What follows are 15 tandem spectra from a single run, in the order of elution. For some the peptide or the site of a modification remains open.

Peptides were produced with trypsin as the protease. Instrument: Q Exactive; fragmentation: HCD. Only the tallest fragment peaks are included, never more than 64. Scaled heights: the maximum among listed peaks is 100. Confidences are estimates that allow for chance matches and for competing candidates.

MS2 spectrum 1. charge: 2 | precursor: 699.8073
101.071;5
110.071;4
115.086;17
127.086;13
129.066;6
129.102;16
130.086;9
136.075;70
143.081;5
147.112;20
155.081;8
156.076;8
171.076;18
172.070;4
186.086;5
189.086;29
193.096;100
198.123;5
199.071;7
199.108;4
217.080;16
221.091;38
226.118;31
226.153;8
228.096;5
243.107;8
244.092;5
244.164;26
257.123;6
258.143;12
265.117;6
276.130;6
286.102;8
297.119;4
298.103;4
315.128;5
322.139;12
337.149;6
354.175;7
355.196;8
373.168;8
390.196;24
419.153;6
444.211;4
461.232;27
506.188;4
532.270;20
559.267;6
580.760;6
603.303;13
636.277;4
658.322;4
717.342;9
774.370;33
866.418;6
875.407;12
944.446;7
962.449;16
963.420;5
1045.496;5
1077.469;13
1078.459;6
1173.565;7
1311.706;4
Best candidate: GYTDSTGNAAANEK
Assignment confidence: 99%
Mods: none | Formula: C56H87N17O25 | Calculated monoisotopic mass: 1397.6059 Da | Precursor mass error: -4.2 ppm | Bond coverage: 11 of 13 | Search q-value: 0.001 | Termini: one end was not made by the enzyme
Peak labels: 115.09: int. AA-CO; 129.10: y1-H2O; 130.09: y1-NH3; 136.08: Imm-Y; 143.08: int. AA; 147.11: y1; 171.08: int. ST-H2O; 172.07: int. GN; 186.09: int. NA; 189.09: int. ST; 193.10: a2; 199.07: int. TD-H2O; 217.08: int. TD; 221.09: b2; 243.11: int. GNA; 244.09: int. NE; 257.12: int. NAA; 258.14: y2-H2O; 265.12: int. YT; 297.12: int. ANE-H2O; 315.13: int. ANE; 322.14: b3; 373.17: y3-NH3; 390.20: y3; 419.15: b4-H2O; 444.21: y4-NH3; 461.23: y4; 506.19: b5-H2O; 532.27: y5; 580.76: y12-H2O++; 603.30: y6; 717.34: y7; 774.37: y8; 875.41: y9; 944.45: y10-H2O; 962.45: y10; 1077.47: y11

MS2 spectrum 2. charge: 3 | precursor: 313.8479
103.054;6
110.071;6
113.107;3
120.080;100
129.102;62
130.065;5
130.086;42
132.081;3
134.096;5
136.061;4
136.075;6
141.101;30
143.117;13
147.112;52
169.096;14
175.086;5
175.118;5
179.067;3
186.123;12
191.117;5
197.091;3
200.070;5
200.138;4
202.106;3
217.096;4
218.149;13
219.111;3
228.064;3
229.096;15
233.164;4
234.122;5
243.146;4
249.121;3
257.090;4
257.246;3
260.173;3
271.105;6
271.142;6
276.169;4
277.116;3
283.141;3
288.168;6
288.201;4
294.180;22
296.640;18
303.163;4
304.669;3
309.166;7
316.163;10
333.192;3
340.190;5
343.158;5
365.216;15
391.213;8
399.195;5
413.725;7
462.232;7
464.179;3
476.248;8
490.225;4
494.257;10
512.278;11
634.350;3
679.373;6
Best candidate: LFK[Carbamidomethyl]EFAK
Assignment confidence: 75%
Peak labels: 120.08: Imm-F; 129.10: y1-H2O; 130.09: y1-NH3; 147.11: y1; 191.12: int. FA-CO; 200.14: y2-H2O; 218.15: y2; 219.11: int. FA; 233.16: a2; 243.15: b2-H2O; 249.12: int. EF-CO; 277.12: int. EF; 333.19: int. FK[Carbamidomethyl]; 340.19: y5++; 365.22: y3; 413.73: y6++; 462.23: int. FK[Carbamidomethyl]E; 476.25: y4-H2O; 494.26: y4; 679.37: y5

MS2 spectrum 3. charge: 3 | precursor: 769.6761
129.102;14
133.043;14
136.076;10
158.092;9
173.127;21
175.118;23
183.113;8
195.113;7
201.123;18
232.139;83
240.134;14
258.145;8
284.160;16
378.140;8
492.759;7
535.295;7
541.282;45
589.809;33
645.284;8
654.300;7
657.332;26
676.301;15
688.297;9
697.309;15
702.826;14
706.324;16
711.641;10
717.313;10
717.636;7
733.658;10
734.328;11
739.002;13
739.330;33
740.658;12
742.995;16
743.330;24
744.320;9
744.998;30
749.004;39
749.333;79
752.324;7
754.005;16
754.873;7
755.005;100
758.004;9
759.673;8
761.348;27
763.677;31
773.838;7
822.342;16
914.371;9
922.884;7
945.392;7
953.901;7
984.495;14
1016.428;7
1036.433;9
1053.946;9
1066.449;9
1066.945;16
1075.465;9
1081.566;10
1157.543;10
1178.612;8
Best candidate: ISTVGYGYDRPIADNNTAEGR with a calcium ion in place of two protons (+37.947 Da) (unlocalised)
Assignment confidence: 40%
Peak labels: 136.08: Imm-Y; 158.09: y1-NH3; 173.13: a2; 175.12: y1; 183.11: b2-H2O; 201.12: b2; 232.14: y2; 240.13: int. TVG-H2O; 258.15: int. TVG; 284.16: b3-H2O; 657.33: y12++; 743.33: y7-H2O; 744.32: y7-NH3; 761.35: y7; 763.68: precursor-H2O+++; 773.84: b14++; 822.34: b15-NH3++; 945.39: y17-NH3++; 953.90: y17++; 1053.95: y19++; 1066.95: b20++; 1157.54: y11

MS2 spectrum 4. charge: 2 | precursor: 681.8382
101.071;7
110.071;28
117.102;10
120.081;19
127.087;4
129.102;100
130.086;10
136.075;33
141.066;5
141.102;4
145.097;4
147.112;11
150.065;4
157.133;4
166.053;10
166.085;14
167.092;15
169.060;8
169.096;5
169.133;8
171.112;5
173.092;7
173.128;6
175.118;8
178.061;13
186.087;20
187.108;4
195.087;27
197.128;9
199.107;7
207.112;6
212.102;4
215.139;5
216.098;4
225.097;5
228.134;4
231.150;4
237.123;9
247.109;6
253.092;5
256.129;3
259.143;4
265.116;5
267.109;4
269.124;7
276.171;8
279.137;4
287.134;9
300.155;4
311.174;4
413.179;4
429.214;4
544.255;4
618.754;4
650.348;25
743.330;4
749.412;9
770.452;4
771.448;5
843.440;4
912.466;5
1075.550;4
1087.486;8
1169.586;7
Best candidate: ANTYYVPASTFK via the M+1 peak
Assignment confidence: 99%
Mods: none | Formula: C64H92N14O19 | Calculated monoisotopic mass: 1360.6663 Da | Bond coverage: 5 of 11 | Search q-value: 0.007
Peak labels: 120.08: Imm-F; 129.10: y1-H2O; 130.09: y1-NH3; 136.08: Imm-Y; 147.11: y1; 169.06: b2-NH3; 186.09: b2; 256.13: int. PAS; 259.14: a3; 269.12: b3-H2O; 276.17: y2-H2O; 287.13: b3; 650.35: y6; 749.41: y7; 1075.55: y9

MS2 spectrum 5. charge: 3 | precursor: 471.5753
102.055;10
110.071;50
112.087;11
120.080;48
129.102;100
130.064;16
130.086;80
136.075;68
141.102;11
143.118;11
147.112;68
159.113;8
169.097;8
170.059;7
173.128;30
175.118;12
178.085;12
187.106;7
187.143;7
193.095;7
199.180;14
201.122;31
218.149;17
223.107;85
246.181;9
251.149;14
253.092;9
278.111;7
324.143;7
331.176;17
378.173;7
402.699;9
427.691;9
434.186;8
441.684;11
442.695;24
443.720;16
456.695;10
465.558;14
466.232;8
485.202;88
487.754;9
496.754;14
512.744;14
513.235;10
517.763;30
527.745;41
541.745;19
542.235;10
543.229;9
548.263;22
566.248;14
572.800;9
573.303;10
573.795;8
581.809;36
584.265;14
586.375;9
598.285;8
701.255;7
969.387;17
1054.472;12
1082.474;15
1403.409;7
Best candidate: SYGLPVQEGIIAK with a calcium ion in place of two protons (+37.947 Da) (unlocalised)
Assignment confidence: 90%
Peak labels: 129.10: y1-H2O; 130.09: y1-NH3; 136.08: Imm-Y; 147.11: y1; 201.12: y2-NH3; 218.15: y2; 223.11: a2; 487.75: y9-H2O++; 496.75: y9++; 572.80: y11-H2O++; 573.30: y11-NH3++; 581.81: y11++; 969.39: b9; 1082.47: b10

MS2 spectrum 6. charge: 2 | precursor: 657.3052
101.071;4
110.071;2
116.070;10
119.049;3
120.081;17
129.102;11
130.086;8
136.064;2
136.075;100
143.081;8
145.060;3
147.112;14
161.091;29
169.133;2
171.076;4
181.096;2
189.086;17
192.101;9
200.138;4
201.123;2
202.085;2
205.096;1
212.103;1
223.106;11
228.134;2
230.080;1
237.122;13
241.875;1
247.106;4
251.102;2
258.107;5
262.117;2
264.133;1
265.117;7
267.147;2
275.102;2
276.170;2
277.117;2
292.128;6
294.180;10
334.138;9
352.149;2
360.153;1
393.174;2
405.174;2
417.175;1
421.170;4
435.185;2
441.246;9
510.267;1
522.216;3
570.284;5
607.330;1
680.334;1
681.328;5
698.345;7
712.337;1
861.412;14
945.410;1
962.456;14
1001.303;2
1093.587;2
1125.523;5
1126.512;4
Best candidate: TSYTYQEFFK
Assignment confidence: 75%
Peak labels: 101.07: Imm-Q; 120.08: Imm-F; 129.10: y1-H2O; 130.09: y1-NH3; 136.08: Imm-Y; 147.11: y1; 161.09: a2; 171.08: b2-H2O; 189.09: b2; 223.11: int. SY-CO; 237.12: int. YT-CO; 247.11: int. YT-H2O; 251.10: int. SY; 258.11: int. QE; 264.13: int. YQ-CO; 265.12: int. YT; 276.17: y2-H2O; 277.12: int. EF; 292.13: int. YQ; 294.18: y2; 334.14: b3-H2O; 352.15: b3; 393.17: int. TYQ; 405.17: int. QEF; 421.17: int. YQE; 435.19: b4-H2O; 441.25: y3; 522.22: int. TYQE; 570.28: y4; 680.33: y5-H2O; 681.33: y5-NH3; 698.35: y5; 861.41: y6; 962.46: y7; 1125.52: y8

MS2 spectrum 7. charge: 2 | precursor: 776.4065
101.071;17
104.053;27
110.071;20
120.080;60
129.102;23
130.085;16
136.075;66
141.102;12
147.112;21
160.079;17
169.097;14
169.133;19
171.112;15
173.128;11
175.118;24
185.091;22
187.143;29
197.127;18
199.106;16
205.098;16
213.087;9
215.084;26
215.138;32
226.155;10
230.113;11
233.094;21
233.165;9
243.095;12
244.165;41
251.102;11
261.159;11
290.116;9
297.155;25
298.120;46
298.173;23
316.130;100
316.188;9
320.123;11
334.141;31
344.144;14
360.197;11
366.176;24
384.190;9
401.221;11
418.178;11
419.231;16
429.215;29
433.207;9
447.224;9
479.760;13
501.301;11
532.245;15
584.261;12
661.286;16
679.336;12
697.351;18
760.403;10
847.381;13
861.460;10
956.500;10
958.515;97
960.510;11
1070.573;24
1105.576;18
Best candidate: MTTLFPTSTAGSLPK
Assignment confidence: 99%
Mods: none | Formula: C69H114N16O22S | Calculated monoisotopic mass: 1550.8014 Da | Precursor mass error: -1.9 ppm | Bond coverage: 8 of 14 | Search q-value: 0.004
Peak labels: 104.05: Imm-M; 120.08: Imm-F; 129.10: y1-H2O; 130.09: y1-NH3; 147.11: y1; 171.11: int. PT-CO; 187.14: int. TL-CO; 197.13: int. TL-H2O; 199.11: int. PT; 205.10: a2; 215.08: b2-H2O; 215.14: int. TL; 226.16: y2-H2O; 230.11: int. TAG; 233.09: b2; 233.17: int. LF-CO; 244.17: y2; 261.16: int. LF; 298.17: int. SLP; 316.13: b3-H2O; 334.14: b3; 419.23: a4; 429.22: b4-H2O; 433.21: int. FPTS; 447.22: b4; 479.76: y10++; 501.30: y5; 861.46: y9; 958.52: y10; 1105.58: y11

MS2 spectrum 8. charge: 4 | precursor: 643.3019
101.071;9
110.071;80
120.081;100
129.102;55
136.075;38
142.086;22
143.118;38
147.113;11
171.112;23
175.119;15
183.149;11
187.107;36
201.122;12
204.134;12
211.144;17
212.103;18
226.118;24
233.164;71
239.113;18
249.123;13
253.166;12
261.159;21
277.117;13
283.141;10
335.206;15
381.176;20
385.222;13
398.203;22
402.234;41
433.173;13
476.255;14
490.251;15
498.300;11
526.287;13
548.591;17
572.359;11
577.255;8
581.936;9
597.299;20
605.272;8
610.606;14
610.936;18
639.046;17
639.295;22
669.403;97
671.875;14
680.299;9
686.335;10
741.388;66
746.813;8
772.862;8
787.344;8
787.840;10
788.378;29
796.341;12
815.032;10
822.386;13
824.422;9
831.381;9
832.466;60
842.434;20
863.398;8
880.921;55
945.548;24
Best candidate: LRDIQDTHVDLLGNDYFDPTGK plus a calcium ion in place of two protons (+37.947 Da), site not determined
Assignment confidence: 90%
Peak labels: 101.07: Imm-Q; 110.07: Imm-H; 120.08: Imm-F; 129.10: y1-H2O; 136.08: Imm-Y; 147.11: y1; 187.11: y2-NH3; 204.13: y2; 253.17: b2-NH3; 385.22: b3; 402.23: y4; 433.17: y7++; 490.25: b8++; 498.30: b4; 597.30: b10++; 610.61: y16+++; 610.94: y16+++ 13C; 639.05: precursor-NH3++++; 639.30: precursor-NH3++++ 13C; 680.30: y12-H2O++; 741.39: b6; 746.81: y13++; 787.34: y14-H2O++; 787.84: y14-NH3++; 796.34: y14++; 824.42: b7-H2O; 842.43: b7

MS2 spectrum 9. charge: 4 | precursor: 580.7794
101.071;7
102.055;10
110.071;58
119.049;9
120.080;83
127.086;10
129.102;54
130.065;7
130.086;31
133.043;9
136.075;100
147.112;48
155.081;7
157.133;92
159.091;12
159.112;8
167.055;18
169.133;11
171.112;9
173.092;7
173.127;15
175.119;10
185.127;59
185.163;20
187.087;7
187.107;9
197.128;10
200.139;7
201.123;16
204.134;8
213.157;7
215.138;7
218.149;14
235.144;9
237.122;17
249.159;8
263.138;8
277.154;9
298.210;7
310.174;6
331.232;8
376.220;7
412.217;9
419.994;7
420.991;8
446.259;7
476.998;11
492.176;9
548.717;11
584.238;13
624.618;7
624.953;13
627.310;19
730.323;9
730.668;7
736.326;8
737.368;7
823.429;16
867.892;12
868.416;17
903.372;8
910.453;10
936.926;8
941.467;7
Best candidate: LATYHNQTEALVGFYQDLAK and a potassium ion in place of a proton (+37.956 Da), position not fixed by the fragments
Assignment confidence: 90%
Peak labels: 101.07: Imm-Q; 110.07: Imm-H; 120.08: Imm-F; 129.10: y1-H2O; 130.09: y1-NH3; 136.08: Imm-Y; 147.11: y1; 155.08: int. AT-H2O; 157.13: a2; 173.09: int. AT; 185.13: b2; 185.16: int. LV-CO; 200.14: y2-H2O; 201.12: y2-NH3; 213.16: int. LV; 218.15: y2; 331.23: y3; 446.26: y4; 548.72: b9++; 584.24: b10++; 624.62: y16+++; 624.95: y16+++ 13C; 736.33: y19+++; 737.37: y6; 867.89: y15++; 941.47: y8

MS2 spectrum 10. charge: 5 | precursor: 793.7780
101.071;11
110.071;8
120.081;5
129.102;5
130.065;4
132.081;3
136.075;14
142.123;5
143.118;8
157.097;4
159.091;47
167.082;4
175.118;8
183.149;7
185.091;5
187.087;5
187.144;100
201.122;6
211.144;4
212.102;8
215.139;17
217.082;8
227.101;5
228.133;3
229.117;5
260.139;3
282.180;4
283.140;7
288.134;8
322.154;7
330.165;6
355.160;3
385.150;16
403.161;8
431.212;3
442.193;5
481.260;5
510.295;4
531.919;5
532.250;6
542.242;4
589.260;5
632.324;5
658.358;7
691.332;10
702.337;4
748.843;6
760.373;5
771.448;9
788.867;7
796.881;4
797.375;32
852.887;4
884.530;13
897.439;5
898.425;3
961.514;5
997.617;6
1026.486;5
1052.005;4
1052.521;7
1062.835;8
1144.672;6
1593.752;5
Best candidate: TIDTWYPNAEEYNHKPIAVEPN[Deamidated]GANLEHQFFYR
Assignment confidence: 85%
Mods: deamidation on N22 | Formula: C182H254N46O55 | Calculated monoisotopic mass: 3963.8493 Da | Precursor mass error: +1.1 ppm | Bond coverage: 12 of 32 | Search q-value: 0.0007
Peak labels: 101.07: Imm-Q; 110.07: Imm-H; 120.08: Imm-F; 136.08: Imm-Y; 159.09: Imm-W; 175.12: y1; 183.15: int. PI-CO; 187.14: a2; 201.12: int. ID-CO; 211.14: int. PI; 212.10: int. PN; 215.14: b2; 217.08: int. DT; 227.10: int. EP; 228.13: int. NL; 229.12: int. ID; 260.14: int. TW-CO; 282.18: int. PIA; 283.14: int. PNA; 288.13: int. TW; 330.17: b3; 385.15: int. DTW-H2O; 403.16: int. DTW; 431.21: b4; 531.92: y13+++; 532.25: y13+++ 13C; 632.32: y4; 691.33: y11++; 748.84: y12++; 760.37: y5; 788.87: y13-NH3++; 797.38: y13++; 852.89: y14-H2O++; 897.44: y6; 1026.49: y7; 1052.01: y18++; 1593.75: y13

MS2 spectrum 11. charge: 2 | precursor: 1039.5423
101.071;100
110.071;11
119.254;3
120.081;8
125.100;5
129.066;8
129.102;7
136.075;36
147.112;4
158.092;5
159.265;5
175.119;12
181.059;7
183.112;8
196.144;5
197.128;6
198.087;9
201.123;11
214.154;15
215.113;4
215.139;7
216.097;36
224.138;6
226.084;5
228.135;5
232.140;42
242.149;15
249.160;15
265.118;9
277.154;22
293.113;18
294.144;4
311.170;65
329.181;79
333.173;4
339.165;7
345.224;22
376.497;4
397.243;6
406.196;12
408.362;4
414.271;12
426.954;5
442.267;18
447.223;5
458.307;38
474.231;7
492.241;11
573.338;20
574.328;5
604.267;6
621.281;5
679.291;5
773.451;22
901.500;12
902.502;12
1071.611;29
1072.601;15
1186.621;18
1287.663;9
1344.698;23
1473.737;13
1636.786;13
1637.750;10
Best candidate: ISQIYEGTN[Deamidated]GIQSLDLLGR
Assignment confidence: 90%
Mods: deamidation on N9 | Formula: C90H148N24O32 | Calculated monoisotopic mass: 2077.0691 Da | Precursor mass error: +0.4 ppm | Bond coverage: 14 of 18 | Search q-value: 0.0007
Peak labels: 101.07: Imm-Q; 136.08: Imm-Y; 158.09: y1-NH3; 175.12: y1; 183.11: b2-H2O; 198.09: int. SQ-H2O; 201.12: b2; 214.15: int. QI-CO; 215.11: y2-NH3; 216.10: int. SQ; 232.14: y2; 242.15: int. QI; 249.16: int. IY-CO; 265.12: int. YE-CO; 277.15: int. IY; 293.11: int. YE; 311.17: b3-H2O; 329.18: b3; 345.22: y3; 406.20: int. IYE; 414.27: a4; 442.27: b4; 458.31: y4; 492.24: int. SQIY; 573.34: y5; 773.45: y7; 901.50: y8; 902.50: y8 13C; 1071.61: y10; 1186.62: y11; 1344.70: y13; 1473.74: y14; 1636.79: y15

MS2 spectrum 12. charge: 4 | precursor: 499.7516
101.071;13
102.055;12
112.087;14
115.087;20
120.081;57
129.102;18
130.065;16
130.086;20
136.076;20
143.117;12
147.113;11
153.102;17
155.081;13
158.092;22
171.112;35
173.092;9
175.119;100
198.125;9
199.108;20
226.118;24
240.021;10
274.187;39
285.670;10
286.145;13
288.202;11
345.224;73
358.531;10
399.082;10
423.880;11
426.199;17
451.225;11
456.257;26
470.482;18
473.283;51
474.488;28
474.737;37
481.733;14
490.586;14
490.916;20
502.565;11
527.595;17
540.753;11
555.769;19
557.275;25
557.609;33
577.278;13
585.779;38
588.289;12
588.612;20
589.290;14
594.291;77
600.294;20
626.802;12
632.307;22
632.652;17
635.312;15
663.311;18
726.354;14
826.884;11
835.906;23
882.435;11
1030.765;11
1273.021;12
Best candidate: TPQAESLVGLFLNDQAVR, carrying a potassium ion in place of a proton (+37.956 Da) at an undetermined site
Assignment confidence: 40%
Peak labels: 101.07: Imm-Q; 102.06: Imm-E; 112.09: Imm-R-NH3; 120.08: Imm-F; 158.09: y1-NH3; 171.11: a2; 175.12: y1; 199.11: b2; 274.19: y2; 345.22: y3; 426.20: int. PQAE; 456.26: y4-NH3; 473.28: y4; 474.49: y17++++; 474.74: y17++++ 13C; 557.28: y9++; 577.28: y10-NH3++; 626.80: y11-NH3++

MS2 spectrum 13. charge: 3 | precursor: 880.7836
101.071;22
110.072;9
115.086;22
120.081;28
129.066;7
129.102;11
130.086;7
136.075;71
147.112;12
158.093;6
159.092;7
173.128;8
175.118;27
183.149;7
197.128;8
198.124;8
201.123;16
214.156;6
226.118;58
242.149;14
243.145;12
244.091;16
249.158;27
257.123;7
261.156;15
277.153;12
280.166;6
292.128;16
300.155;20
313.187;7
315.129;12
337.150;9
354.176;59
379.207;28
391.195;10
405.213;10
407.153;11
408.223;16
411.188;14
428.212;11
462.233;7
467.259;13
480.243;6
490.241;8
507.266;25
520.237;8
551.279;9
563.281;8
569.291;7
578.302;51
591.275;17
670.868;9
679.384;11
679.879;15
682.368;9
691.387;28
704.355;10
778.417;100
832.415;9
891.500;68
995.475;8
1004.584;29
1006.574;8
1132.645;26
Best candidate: EPVTAALPISGPYAM[Oxidation]EAFGDVVFGGK via the M+1 peak
Assignment confidence: 80%
Peak labels: 120.08: Imm-F; 129.10: y1-H2O; 130.09: y1-NH3; 136.08: Imm-Y; 147.11: y1; 243.15: y3-H2O; 261.16: y3; 391.20: y4-NH3; 408.22: y4; 480.24: b5-H2O; 490.24: y10-NH3++; 551.28: b6-H2O; 563.28: y11++; 569.29: b6; 682.37: b7; 704.36: y7-NH3; 778.42: y8

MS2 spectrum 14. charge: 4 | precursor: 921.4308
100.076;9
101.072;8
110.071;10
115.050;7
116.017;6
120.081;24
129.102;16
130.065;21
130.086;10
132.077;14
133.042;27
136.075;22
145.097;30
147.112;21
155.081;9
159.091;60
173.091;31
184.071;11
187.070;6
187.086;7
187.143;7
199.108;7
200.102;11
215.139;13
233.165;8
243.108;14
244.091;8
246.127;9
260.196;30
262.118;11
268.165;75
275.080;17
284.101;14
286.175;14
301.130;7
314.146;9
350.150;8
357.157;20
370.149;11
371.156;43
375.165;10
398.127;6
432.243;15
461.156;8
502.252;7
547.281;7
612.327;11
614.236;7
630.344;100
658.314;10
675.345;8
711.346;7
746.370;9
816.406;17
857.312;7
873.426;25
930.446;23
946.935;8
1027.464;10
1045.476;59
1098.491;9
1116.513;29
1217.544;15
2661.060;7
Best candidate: ATIFNQAAQVWNHTFYWNC[Carbamidomethyl]LTAN[Deamidated]GGGEPTGDLK
Assignment confidence: 90%
Mods: carbamidomethylation on C19 and deamidation on N23 | Formula: C165H236N44O51S | Calculated monoisotopic mass: 3681.6947 Da | Precursor mass error: -0.2 ppm | Bond coverage: 13 of 32 | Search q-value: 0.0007
Peak labels: 101.07: Imm-Q; 110.07: Imm-H; 115.05: int. GG; 120.08: Imm-F; 129.10: y1-H2O; 130.09: y1-NH3; 133.04: Imm-C(cam); 136.08: Imm-Y; 145.10: a2; 147.11: y1; 155.08: b2-H2O; 159.09: Imm-W; 173.09: b2; 187.07: int. AN[Deamidated]; 187.14: int. TI-CO; 199.11: int. PT; 200.10: int. QA; 215.14: int. TI; 243.11: int. NQ; 244.09: int. AN[Deamidated]G; 260.20: y2; 262.12: int. FN; 268.17: b3-H2O; 275.08: int. NC[Carbamidomethyl]; 286.18: b3; 301.13: int. WN; 314.15: int. NQA; 350.15: int. YW; 357.16: int. C[Carbamidomethyl]LT-H2O; 371.16: int. PTGD; 375.17: int. C[Carbamidomethyl]LT; 432.24: y4; 461.16: int. WNC[Carbamidomethyl]; 547.28: b5; 612.33: y6-H2O; 630.34: y6; 658.31: b6-NH3; 675.35: b6; 816.41: y8; 873.43: y9; 930.45: y10; 1027.46: y11-H2O; 1045.48: y11; 1098.49: y12-H2O; 1116.51: y12

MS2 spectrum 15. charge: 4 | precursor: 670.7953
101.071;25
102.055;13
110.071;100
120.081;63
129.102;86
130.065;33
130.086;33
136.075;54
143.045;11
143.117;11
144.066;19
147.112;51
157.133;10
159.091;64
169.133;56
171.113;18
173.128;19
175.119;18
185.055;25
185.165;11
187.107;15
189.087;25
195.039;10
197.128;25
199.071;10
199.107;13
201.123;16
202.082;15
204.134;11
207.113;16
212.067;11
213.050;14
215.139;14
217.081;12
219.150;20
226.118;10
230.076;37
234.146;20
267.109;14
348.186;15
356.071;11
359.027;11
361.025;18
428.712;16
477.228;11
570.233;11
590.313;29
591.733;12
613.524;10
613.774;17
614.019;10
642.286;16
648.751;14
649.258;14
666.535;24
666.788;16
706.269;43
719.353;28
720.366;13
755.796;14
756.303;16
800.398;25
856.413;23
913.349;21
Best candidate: DNPVSLETC[Carbamidomethyl]IEDVWQHELENSK, carrying a potassium ion in place of a proton (+37.956 Da) at an undetermined site
Assignment confidence: 40%
Peak labels: 101.07: Imm-Q; 102.06: Imm-E; 110.07: Imm-H; 129.10: y1-H2O; 130.09: y1-NH3; 147.11: y1; 159.09: Imm-W; 202.08: a2; 212.07: b2-H2O; 213.05: b2-NH3; 230.08: b2; 234.15: y2; 348.19: y3; 428.71: y7++; 477.23: y4; 590.31: y5; 613.52: y20++++; 613.77: y20++++ 13C; 614.02: y20++++ 13C2; 666.54: precursor-NH3++++; 666.79: precursor-NH3++++ 13C; 719.35: y6; 856.41: b8